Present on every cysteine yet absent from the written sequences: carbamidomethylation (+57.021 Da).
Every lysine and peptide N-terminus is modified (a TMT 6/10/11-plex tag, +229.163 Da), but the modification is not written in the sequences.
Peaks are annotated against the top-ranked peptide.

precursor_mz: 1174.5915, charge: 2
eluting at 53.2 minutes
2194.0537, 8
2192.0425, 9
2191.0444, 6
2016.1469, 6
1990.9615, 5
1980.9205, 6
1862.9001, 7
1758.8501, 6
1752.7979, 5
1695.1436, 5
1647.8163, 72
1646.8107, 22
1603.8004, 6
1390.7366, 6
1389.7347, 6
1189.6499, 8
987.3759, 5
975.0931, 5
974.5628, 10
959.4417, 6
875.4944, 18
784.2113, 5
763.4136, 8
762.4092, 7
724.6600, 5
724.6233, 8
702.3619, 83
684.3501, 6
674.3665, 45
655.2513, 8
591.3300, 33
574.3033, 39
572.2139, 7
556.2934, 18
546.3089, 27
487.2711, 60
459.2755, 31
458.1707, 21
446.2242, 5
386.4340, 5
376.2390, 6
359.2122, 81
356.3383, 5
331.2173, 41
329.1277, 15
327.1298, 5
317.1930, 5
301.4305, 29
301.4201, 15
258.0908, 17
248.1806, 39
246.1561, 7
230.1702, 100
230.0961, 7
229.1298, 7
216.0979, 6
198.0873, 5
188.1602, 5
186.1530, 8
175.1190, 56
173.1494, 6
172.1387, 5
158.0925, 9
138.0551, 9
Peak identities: 230.17 = whole tag | 702.36 = b4 | 359.21 = b1 | 487.27 = b2 | 175.12 = y1 | 674.37 = a4 | 331.22 = a1 | 574.30 = b3 | 459.28 = a2 | 546.31 = a3 | 1646.81 = y16 | 458.17 = int PCAE | 875.49 = y9 | 556.29 = b3-H2O | 258.09 = int PC | 329.13 = int PCA | 974.56 = y10 | 158.09 = y1-NH3 | 1189.65 = y12 | 246.16 = y2 | 762.41 = y8 | 230.10 = int PC-CO | 572.21 = int PCAEN | 229.13 = y2-NH3 | 684.35 = b4-H2O | 216.10 = int QS | 959.44 = b6 | 1390.74 = y14 isotope | 1389.73 = y14 | 317.19 = y3 | 198.09 = int QS-H2O
Top candidate: EQSQPCAENTVLSSGLTAAR
Match probability: 0.99
Chemical formula: C93[13C]4H163N28[15N]O36S | Monoisotopic mass: 2347.1641 Da | Explained intensity: 68% | Bonds covered: 12 of 19 | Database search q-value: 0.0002 | Neutral mass: 2347.168 Da | Order not shown by the fragments: P5-C6, A7-E8, N9-T10, S13-T17

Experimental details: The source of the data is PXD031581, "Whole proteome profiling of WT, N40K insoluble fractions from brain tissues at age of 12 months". Sample organism: Mus musculus. Enzyme: trypsin. Fragmentation was carried out by HCD, with Q Exactive HF as the instrument.